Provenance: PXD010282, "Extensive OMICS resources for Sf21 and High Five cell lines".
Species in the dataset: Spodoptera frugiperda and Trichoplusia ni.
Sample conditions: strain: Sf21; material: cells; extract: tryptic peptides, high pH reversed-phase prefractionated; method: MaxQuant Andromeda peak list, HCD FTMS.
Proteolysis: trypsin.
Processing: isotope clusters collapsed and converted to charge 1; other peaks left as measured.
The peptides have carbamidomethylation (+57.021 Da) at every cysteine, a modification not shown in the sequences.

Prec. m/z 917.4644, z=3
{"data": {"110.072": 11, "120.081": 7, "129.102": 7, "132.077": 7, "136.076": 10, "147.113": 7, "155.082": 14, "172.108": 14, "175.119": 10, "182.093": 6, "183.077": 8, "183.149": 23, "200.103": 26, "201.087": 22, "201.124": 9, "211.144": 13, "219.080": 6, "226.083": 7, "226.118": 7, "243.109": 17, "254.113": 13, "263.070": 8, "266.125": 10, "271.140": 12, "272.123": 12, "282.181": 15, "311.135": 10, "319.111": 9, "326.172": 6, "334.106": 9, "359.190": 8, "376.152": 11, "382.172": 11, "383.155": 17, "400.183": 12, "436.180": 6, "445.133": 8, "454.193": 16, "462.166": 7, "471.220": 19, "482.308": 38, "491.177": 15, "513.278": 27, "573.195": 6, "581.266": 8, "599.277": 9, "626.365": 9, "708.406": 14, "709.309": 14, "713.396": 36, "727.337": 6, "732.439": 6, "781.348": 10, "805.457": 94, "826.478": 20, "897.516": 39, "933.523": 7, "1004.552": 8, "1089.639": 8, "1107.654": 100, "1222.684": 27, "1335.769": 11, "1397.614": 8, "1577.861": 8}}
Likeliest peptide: QAAEAQQAM(+15.99)DINQLDPIAISLHQTK
Assignment confidence: 0.99
Calculated mass: 2749.3705 Da; Mass error: +0.3 ppm; Bonds covered: 16 of 24; Measured neutral mass: 2749.371 Da; Order not fixed by the main ion series: Q1-A2, A8-I11, N12-Q13, P16-I17, H22-T24
Peak annotations:
147.113	y(1)
513.278	y(4)
626.365	y(5)
713.396	y(6)
826.478	y(7)
897.516	y(8)
1107.654	y(10)
1222.684	y(11)
1335.769	y(12)
1577.861	y(14)
200.103	b(2)
271.140	b(3)
400.183	b(4)
471.220	b(5)
599.277	b(6)
727.337	b(7)
129.102	y(1)-H2O
359.190	y(3)-NH3
1089.639	y(10)-H2O
182.093	b(2)-H2O
183.077	b(2)-NH3
254.113	b(3)-NH3
382.172	b(4)-H2O
383.155	b(4)-NH3
454.193	b(5)-NH3
581.266	b(6)-H2O
781.348	b(8)-NH3
1397.614	b(13)-H2O
172.108	a(2)
183.149	int(PI-CO)
201.087	int(AE)
201.124	int(IS)
211.144	int(PI)
219.080	int(AM(+15.99))
243.109	int(NQ)
263.070	int(M(+15.99)D)
266.125	int(HQ)
272.123	int(AAE)
282.181	int(PIA)
326.172	int(LDP)
334.106	int(AM(+15.99)D)
376.152	int(M(+15.99)DI)
462.166	int(QAM(+15.99)D)
110.072	H immonium